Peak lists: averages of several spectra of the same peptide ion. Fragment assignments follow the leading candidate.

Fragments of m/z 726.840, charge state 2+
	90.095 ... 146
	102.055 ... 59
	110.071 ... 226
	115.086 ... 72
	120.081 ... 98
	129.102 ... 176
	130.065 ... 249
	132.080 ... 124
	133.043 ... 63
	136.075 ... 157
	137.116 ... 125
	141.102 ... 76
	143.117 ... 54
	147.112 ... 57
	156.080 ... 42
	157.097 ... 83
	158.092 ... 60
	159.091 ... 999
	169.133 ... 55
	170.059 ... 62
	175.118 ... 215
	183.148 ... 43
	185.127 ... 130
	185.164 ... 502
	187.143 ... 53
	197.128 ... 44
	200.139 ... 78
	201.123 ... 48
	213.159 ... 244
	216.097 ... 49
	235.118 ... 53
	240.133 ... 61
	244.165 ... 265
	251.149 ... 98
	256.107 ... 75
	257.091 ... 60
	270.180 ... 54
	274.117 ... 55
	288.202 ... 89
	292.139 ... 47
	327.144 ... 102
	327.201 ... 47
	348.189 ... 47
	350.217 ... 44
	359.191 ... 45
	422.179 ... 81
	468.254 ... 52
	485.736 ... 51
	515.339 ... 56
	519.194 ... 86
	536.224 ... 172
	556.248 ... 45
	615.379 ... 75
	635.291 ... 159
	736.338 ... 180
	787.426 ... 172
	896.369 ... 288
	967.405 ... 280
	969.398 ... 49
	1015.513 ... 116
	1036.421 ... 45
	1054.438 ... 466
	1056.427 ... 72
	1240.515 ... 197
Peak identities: y(1) +R 175.12 | y(4) +CGS 422.18 | y(5) +N 536.22 | y(6) +V 635.29 | y(7) +T 736.34 | y(8) +C[Carbamidomethyl] 896.37 | y(9) +A 967.41 | y(10) +S 1054.44 | y(11) +W 1240.52 | b(2) +VI 213.16 | y(1)-NH3 158.09 | y(5)-NH3 519.19 | y(10)-H2O 1036.42 | b(4)-H2O 468.25 | a(2) 185.16 | internal TV 201.12 | internal WS-H2O 256.11 | internal WS 274.12 | immonium C(cam) 133.04 | immonium W 159.09
ID: VIWSAC[Carbamidomethyl]TVNCGSR (0.99)

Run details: This sample is of Escherichia coli origin. The fragments were produced by HCD.